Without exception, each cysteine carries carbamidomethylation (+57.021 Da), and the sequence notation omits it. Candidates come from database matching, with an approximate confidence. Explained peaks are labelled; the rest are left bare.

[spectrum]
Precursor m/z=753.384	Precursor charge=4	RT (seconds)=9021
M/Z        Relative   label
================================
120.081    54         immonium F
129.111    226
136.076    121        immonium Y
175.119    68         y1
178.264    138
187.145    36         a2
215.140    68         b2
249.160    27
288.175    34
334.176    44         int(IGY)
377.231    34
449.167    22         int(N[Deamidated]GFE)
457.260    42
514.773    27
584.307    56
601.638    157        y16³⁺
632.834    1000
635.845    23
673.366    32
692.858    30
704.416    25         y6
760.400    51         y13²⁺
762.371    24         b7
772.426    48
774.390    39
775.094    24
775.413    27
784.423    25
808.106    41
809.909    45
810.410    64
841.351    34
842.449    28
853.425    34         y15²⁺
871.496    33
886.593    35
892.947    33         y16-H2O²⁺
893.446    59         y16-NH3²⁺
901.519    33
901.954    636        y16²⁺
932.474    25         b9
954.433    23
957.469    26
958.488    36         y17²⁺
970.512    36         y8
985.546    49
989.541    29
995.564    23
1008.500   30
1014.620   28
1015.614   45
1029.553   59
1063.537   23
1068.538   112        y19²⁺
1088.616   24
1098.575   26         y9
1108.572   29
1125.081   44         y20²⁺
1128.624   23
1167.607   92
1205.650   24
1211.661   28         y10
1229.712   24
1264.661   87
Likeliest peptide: LTN[Deamidated]GFEVIGYIPGEGHNLQEHSVVMIR - 0.90
Mods: deamidation on N3
Molecular formula: C134H208N36O41S
Matched intensity: 38%
Bonds covered: 13 of 26
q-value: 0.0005
Protein: Small ribosomal subunit protein uS12 (rpsL, Q2K9M1)
Position in protein: 57-83
Organism: Rhizobium etli
Precursor neutral mass: 3009.507 Da
Residues whose order the peaks leave open: L1-T2, N3-V7, G13-E14, G15-N17, E20-H21, S22-I26

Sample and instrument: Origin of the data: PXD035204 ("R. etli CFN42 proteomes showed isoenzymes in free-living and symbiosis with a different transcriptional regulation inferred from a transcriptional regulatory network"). The sample was prepared from Rhizobium etli CFN 42. The sample: strain: CFN42; material: free-living cells; setting: free-living culture; time: 6 h growth; medium: minimal medium with ammonium chloride and succinate. Enzyme used for proteolysis: trypsin. The measurements used LTQ as the mass spectrometer and HCD for fragmentation.